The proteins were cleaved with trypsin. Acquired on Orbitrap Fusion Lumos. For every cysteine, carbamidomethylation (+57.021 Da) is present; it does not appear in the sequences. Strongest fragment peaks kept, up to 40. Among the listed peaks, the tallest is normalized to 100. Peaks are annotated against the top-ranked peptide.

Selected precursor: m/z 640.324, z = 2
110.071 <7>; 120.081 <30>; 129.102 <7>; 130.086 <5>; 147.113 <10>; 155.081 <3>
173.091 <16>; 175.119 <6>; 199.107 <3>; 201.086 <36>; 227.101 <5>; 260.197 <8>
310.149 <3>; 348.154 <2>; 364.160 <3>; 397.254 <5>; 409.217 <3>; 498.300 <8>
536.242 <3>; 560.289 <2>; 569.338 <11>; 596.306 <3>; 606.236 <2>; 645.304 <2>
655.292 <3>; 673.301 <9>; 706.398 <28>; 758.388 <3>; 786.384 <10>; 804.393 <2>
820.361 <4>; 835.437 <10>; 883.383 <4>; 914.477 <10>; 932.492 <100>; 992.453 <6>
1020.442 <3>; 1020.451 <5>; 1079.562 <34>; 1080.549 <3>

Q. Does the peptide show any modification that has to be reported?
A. No.

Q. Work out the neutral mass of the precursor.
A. A neutral mass of 1278.633 Da follows from (m/z − 1.00728) × 2.

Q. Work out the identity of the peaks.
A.
110.071: imm(H)
120.081: imm(F)
129.102: y_1-H2O
130.086: y_1-NH3
147.113: y_1
173.091: a_2
199.107: internal PE-CO
201.086: b_2
227.101: internal PE
260.197: y_2
310.149: internal HAT
348.154: b_3
364.160: internal PEH
397.254: y_3
409.217: y_7-H2O++
498.300: y_4
536.242: internal PEHAT
569.338: y_5
673.301: internal PEHATH
706.398: y_6
835.437: y_7
914.477: y_8-H2O
932.492: y_8
992.453: a_9
1020.451: b_9
1079.562: y_9

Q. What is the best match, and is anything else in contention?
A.
1. AEFPEHATHLK [99%]

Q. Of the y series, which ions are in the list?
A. y1, y2, y3, y4, y5, y6, y7, y8 and y9.

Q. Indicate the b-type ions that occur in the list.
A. b2, b3 and b9.

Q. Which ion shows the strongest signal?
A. The signal at m/z 932.492 is annotated y_8: the last 8 residues (PEHATHLK), charge 1+.

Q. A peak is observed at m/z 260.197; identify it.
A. It is y_2 at m/z 260.197: the last 2 residues (LK), charge 1+.